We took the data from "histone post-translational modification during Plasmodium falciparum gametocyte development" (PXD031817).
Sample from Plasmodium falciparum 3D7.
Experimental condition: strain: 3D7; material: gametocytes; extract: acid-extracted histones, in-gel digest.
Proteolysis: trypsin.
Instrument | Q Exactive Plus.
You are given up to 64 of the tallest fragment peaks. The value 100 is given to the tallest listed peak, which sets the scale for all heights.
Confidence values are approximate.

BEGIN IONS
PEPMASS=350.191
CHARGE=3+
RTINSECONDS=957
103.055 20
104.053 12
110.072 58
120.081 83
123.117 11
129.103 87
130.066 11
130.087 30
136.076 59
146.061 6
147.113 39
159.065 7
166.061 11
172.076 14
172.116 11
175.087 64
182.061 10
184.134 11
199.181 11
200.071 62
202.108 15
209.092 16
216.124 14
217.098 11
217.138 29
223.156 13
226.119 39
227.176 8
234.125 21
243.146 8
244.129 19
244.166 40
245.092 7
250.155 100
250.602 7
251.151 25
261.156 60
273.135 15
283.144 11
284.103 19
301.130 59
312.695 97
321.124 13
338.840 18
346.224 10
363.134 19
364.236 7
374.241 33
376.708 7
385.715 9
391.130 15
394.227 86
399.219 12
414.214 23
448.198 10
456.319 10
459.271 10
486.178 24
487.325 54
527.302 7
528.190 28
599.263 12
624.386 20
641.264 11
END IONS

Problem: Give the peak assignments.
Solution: 147.113: y1 +K, 261.156: y2 +N, 374.241: y3 +L, 487.325: y4 +L, 244.166: y4^2, 624.386: y5 +H, 312.695: y5^2, 394.227: y6^2 +Y, 129.103: y1-H2O, 130.087: y1-NH3, 243.146: y2-H2O, 244.129: y2-NH3, 385.715: y6-NH3^2, 245.092: b2-NH3, 234.125: a2, 199.181: int LL-CO, 223.156: int HL-CO, 227.176: int LL, 251.151: int HL, 273.135: int YH-CO, 301.130: int YH, 364.236: int HLL, 414.214: int YHL, 448.198: int FYH, 527.302: int YHLL, 110.072: H immonium, 120.081: F immonium, 136.076: Y immonium

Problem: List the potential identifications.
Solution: NFYHLLNK [0.99]

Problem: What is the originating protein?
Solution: Plasmodium RESA N-terminal domain-containing protein (PF3D7_0831300, C0H4Z6), residues 759 to 766.

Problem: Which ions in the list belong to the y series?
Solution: y1, y2, y3, y4, y5 and y6.

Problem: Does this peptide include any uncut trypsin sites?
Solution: None were missed.

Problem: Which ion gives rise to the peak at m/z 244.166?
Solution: The signal at m/z 244.166 is annotated y4^2: the last 4 residues (LLNK), charge 2+.